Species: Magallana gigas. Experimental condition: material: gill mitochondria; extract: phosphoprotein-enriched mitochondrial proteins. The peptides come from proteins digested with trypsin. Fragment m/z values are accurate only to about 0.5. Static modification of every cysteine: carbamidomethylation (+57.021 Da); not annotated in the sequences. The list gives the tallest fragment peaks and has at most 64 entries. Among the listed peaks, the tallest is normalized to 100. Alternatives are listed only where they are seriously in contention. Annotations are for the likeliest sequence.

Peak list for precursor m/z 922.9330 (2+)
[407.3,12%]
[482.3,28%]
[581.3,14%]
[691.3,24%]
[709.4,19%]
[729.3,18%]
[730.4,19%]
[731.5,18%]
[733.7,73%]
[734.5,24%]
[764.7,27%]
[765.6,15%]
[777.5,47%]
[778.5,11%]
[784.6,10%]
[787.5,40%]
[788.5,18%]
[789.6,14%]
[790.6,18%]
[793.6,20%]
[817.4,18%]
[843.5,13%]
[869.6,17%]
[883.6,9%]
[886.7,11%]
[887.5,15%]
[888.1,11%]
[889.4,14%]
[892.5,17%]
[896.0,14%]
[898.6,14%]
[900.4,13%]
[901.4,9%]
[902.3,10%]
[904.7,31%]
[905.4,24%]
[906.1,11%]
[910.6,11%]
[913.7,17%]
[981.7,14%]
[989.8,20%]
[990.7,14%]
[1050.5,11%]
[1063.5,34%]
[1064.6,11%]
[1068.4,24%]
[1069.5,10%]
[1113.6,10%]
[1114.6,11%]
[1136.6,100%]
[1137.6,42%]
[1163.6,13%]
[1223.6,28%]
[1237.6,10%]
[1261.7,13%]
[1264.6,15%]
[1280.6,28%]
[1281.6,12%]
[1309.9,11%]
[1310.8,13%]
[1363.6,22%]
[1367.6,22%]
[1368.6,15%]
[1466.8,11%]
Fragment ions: 482.3 = y4; 581.3 = y5; 777.5 = y7; 892.5 = y8; 1136.6 = y10; 1223.6 = y11; 1280.6 = y12; 1367.6 = y13; 793.6 = y15++; 407.3 = b3; 709.4 = b7; 1068.4 = b10; 1264.6 = b12; 1363.6 = b13; 691.3 = b7-H2O; 1050.5 = b10-H2O; 778.5 = y7 iso1; 1069.5 = b10 iso1; 1137.6 = y10 iso1; 1281.6 = y12 iso1; 1368.6 = y13 iso1
Top hit: CVFASGSPFDPVVYN[+0.9840]GK
P(correct): 0.95
Theoretical neutral mass: 1843.8451 Da
Mass error: +3.4 ppm
Intensity explained: 41%
Order not fixed by the main ion series: C1-V2, P8-F9, P11-V12, Y14-K17